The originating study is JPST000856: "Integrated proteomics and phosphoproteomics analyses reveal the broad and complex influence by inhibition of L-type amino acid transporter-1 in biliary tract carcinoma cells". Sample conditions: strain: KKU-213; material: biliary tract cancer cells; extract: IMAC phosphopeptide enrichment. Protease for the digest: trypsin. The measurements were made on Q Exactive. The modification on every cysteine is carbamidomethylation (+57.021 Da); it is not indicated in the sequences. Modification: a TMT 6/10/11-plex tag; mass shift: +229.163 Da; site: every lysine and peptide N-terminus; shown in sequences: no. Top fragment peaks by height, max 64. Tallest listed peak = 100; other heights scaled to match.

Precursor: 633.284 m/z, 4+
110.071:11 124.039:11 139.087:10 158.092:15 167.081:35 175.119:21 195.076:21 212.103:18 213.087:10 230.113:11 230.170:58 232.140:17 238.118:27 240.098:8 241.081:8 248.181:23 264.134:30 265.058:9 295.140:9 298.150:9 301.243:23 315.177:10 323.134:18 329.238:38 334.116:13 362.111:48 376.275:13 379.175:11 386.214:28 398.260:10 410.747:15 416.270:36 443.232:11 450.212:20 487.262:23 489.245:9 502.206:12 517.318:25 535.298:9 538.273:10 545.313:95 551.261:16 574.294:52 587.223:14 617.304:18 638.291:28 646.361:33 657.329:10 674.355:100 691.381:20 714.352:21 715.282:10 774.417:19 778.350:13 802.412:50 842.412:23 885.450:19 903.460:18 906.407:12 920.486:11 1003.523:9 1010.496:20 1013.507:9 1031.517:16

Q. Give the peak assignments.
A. 175.119 = y1 | 232.140 = y2 | 379.175 = y3 | 450.212 = y4 | 551.261 = y5 | 638.291 = y6 | 329.238 = b1 | 416.270 = b2 | 545.313 = b3 | 674.355 = b4 | 802.412 = b5 | 903.460 = b6 | 1031.517 = b7 | 158.092 = y1-NH3 | 315.177 = y3-CH4SO | 386.214 = y4-CH4SO | 487.262 = y5-CH4SO | 574.294 = y6-CH4SO | 778.350 = y8-CH4SO | 906.407 = y10-CH4SO | 398.260 = b2-H2O | 885.450 = b6-H2O | 1013.507 = b7-H2O | 301.243 = a1 | 517.318 = a3 | 646.361 = a4 | 774.417 = a5 | 1003.523 = a7 | 212.103 = QT-H2O internal | 230.113 = QT internal | 265.058 = PS[Phospho] internal | 362.111 = PPS[Phospho] internal | 587.223 = PPS[Phospho]PAG internal | 230.170 = intact tag

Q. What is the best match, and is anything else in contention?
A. VSEEQTQPPS[Phospho]PAGAGM[Oxidation]STAM[Oxidation]GR
Confidence in the match: 0.95
Runners-up: nothing close

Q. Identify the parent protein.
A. Gamma-interferon-inducible protein 16 (IFI16, Q16666), residues 144 to 165.